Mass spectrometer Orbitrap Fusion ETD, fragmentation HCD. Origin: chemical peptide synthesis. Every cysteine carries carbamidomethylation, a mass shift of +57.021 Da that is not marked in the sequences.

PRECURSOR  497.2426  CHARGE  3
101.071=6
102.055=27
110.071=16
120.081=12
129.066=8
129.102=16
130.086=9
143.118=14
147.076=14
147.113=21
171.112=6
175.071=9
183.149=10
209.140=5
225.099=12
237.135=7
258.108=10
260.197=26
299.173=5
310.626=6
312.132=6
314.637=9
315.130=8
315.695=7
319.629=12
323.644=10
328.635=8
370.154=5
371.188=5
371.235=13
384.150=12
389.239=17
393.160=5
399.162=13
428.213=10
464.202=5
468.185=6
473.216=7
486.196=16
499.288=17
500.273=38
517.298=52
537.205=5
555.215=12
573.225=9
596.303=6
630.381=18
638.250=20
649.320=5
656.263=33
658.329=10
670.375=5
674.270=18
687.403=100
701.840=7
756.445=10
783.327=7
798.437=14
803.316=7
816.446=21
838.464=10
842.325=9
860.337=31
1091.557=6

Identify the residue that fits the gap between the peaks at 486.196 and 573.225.
Gap: 87.029 | Match: serine (S) | Residue mass: 87.032

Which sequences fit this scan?
SSSHSSTEGLQELK (prob. 99%)

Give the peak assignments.
ion	m/z
imm. Q	101.071
imm. E	102.055
imm. H	110.071
y1-H2O	129.102
y1-NH3	130.086
internal GL-CO	143.118
a2	147.076
y1	147.113
internal GL	171.112
b2	175.071
internal SH	225.099
internal QE	258.108
y2	260.197
internal GLQ	299.173
internal SSH	312.132
y5²⁺	315.695
b7-H2O²⁺	328.635
internal LQE	371.188
y3-H2O	371.235
y3	389.239
b8-H2O²⁺	393.160
b4	399.162
internal EGLQ	428.213
b5-H2O	468.185
b5	486.196
y4-H2O	499.288
y4-NH3	500.273
y4	517.298
b6-H2O	555.215
b6	573.225
y5	630.381
y12-H2O²⁺	649.320
b7-H2O	656.263
y12²⁺	658.329
y6-NH3	670.375
b7	674.270
y6	687.403
y13²⁺	701.840
y7-H2O	798.437
b8	803.316
y7	816.446
b9-H2O	842.325
b9	860.337
y10	1091.557

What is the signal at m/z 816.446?
The peak at m/z 816.446 is the ion y7, which here means the last 7 residues (EGLQELK), charge 1+.

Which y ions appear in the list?
y1, y2, y3, y4, y5, y6, y7, y10, y12 and y13.

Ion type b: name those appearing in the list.
b2, b4, b5, b6, b7, b8 and b9.